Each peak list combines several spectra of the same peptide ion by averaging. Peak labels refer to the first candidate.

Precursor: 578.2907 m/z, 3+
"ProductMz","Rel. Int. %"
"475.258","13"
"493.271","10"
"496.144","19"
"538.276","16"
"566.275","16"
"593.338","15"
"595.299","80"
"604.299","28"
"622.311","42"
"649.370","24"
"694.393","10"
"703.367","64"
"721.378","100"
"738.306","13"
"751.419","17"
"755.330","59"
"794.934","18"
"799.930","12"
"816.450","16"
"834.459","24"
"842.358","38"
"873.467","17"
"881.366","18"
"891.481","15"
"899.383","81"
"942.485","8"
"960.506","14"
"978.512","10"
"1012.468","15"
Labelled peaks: b4-H2O+ (475.258) | b4+ (493.271) | internal C(+57.02)GYD (496.144) | y4+ (538.276) | y5+ (595.299) | b5-H2O+ (604.299) | b5+ (622.311) | b6-H2O+ (703.367) | b6+ (721.378) | y6-NH3+ (738.306) | y6+ (755.330) | b7-H2O+ (816.450) | b7+ (834.459) | y7+ (842.358) | b8-H2O+ (873.467) | y8-H2O+ (881.366) | b8+ (891.481) | y8+ (899.383) | b9-H2O+ (960.506) | b9+ (978.512) | y9+ (1012.468)
Interpretation: ELIHEVLGSC(+57.02)GYDIK
P(correct): 0.99
Modified residues: carbamidomethylation on C10 | Molecular formula: C76H121N19O25S | Calculated mass: 1731.8502 Da | Intensity explained: 85%

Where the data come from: Species sampled: Zea mays. Fragmentation was carried out by CID.